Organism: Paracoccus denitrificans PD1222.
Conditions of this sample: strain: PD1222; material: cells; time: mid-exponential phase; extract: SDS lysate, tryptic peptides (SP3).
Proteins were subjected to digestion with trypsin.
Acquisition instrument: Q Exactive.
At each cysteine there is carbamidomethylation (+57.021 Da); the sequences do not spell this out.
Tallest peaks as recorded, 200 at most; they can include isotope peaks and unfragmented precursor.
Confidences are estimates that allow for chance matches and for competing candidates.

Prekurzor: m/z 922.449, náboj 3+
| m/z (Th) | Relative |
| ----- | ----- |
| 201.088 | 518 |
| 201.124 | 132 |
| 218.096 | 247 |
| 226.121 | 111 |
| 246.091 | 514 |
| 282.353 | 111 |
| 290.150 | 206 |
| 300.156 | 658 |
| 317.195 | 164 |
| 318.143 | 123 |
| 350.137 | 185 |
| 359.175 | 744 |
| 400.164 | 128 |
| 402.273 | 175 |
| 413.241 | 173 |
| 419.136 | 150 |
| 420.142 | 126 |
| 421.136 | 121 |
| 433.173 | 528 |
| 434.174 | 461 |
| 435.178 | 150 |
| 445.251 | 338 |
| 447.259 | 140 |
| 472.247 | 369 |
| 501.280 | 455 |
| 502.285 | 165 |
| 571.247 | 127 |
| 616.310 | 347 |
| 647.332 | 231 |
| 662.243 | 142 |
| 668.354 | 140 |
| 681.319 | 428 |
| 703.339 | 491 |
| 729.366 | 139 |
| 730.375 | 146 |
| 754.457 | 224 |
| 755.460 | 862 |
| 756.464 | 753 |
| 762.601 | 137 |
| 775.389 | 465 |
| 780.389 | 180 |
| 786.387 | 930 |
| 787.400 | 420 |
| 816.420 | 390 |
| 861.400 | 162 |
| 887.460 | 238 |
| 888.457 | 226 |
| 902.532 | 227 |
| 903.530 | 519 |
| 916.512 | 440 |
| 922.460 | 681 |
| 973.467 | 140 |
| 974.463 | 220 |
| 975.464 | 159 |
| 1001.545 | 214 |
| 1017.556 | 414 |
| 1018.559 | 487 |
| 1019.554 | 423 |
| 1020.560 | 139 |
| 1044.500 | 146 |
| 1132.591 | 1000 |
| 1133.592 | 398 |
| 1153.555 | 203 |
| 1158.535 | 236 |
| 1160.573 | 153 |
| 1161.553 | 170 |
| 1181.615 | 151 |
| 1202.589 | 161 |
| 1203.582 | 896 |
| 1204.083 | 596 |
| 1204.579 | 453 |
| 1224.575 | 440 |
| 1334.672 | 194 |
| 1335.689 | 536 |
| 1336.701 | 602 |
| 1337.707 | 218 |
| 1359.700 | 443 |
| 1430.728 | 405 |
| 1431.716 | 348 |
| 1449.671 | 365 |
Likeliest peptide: REIGFDGLLMSDDIGMQALSGSPAER (good, 90%)
Modifications: none; Molecular formula: C116H189N33O41S2; Theoretical neutral mass: 2764.3160 Da; Measured neutral mass: 2764.325 Da
Labelled peaks:
EIG internal	300.156
LLMS internal	445.251
y4	472.247
b9++	501.280
y6	616.310
y7	703.339
b7	775.389
y8	816.420
y9	887.460
y9 M+1	888.457
b9	1001.545
b10	1132.591
b10 M+1	1133.592
b11-NH3	1202.589
y12	1203.582
y12 M+1	1204.579
b13	1449.671